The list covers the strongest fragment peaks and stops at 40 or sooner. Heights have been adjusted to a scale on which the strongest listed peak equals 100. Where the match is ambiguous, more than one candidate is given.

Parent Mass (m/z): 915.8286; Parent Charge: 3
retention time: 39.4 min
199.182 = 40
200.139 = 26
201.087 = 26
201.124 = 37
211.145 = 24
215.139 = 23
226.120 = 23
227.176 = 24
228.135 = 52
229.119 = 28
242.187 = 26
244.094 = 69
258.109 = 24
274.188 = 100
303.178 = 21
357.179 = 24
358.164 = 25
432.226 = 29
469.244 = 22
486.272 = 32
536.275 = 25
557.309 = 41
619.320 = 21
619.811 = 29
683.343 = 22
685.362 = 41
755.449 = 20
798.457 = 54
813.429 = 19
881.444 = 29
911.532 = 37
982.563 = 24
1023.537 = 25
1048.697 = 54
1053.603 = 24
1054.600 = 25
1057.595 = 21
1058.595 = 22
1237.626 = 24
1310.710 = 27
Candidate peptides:
1. VDGRPAAVDLNEVVGEAAALLQAPDVR (0.90)
Modifications: none
Formula: C118H197N35O40
Monoisotopic mass: 2744.4457 Da
Error: +6.6 ppm
Intensity explained: 70%
Source protein: histidine kinase (NITMOv2_2503, A0A0K2GD94)
Location: 360-386
Neutral mass: 2744.464 Da
Ion assignments:
199.182 = 40 [int. LL-CO]
200.139 = 26 [int. LN-CO]
201.087 = 26 [int. EA]
201.124 = 37 [int. DL-CO]
211.145 = 24 [?]
215.139 = 23 [?]
226.120 = 23 [?]
227.176 = 24 [int. LL]
228.135 = 52 [int. LN]
229.119 = 28 [int. DL]
242.187 = 26 [?]
244.094 = 69 [int. NE]
258.109 = 24 [int. GEA]
274.188 = 100 [y2+]
303.178 = 21 [?]
357.179 = 24 [int. LNE]
358.164 = 25 [?]
432.226 = 29 [b9-H2O++]
469.244 = 22 [y4-NH3+]
486.272 = 32 [y4+]
536.275 = 25 [?]
557.309 = 41 [y5+]
619.320 = 21 [b12++]
619.811 = 29 [?]
683.343 = 22 [?]
685.362 = 41 [y6+]
755.449 = 20 [?]
798.457 = 54 [y7+]
813.429 = 19 [?]
881.444 = 29 [b9+]
911.532 = 37 [y8+]
982.563 = 24 [y9+]
1023.537 = 25 [?]
1048.697 = 54 [?]
1053.603 = 24 [y10+]
1054.600 = 25 [y10+ 13C]
1057.595 = 21 [?]
1058.595 = 22 [?]
1237.626 = 24 [b12+]
1310.710 = 27 [y13+]

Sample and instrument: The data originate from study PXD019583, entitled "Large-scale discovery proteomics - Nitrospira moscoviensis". Sampled organism(s): Nitrospira moscoviensis. Recorded for this sample: strain: M-1; genome: NZ_CP011801.1; material: cells; medium: NOB mineral salts medium with nitrite; setting: membrane bioreactor, steady state; extract: membrane protein fraction (DDM solubilised). The protein sample was treated with trypsin for digestion. Mass spectrometer used: Q Exactive.